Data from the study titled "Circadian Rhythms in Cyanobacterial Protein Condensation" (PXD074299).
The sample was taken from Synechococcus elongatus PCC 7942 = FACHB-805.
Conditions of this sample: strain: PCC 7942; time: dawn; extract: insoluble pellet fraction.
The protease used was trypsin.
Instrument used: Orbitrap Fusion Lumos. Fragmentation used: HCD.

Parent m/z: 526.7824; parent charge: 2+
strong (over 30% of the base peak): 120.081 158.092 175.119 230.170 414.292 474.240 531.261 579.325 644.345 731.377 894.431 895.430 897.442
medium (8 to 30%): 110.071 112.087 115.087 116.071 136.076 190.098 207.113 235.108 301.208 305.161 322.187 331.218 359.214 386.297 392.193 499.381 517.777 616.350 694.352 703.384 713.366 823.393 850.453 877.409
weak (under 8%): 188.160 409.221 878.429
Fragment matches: 175.119 -> y1 +R, 322.187 -> y2 +F, 409.221 -> y3 +S, 579.325 -> y5 +GL, 694.352 -> y6 +D, 359.214 -> b1 +(tmt)-E, 474.240 -> b2 +D, 531.261 -> b3 +G, 644.345 -> b4 +L, 731.377 -> b5 +S, 158.092 -> y1-NH3, 305.161 -> y2-NH3, 392.193 -> y3-NH3, 713.366 -> b5-H2O, 331.218 -> a1, 616.350 -> a4, 703.384 -> a5, 517.777 -> parent-H2O 2+, 207.113 -> internal-SF-CO, 235.108 -> internal-SF, 112.087 -> imm(R-NH3), 120.081 -> imm(F), 230.170 -> tag ion
Likeliest peptide: (tmt)-EDGLSFR
Probability correct: 0.99
Modified residues: a TMT 6/10/11-plex tag on the N-terminus | Precursor error: +0.1 ppm | Share of listed intensity explained: 63% | Cleavages seen: 6 of 6 | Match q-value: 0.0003 | Source protein: 5-amino-6-(D-ribitylamino)uracil--L-tyrosine 4-hydroxyphenyl transferase (cofH, Q31QF1) | Protein positions: 161-167 | Organism: Synechococcus elongatus | Neutral mass: 1051.550 Da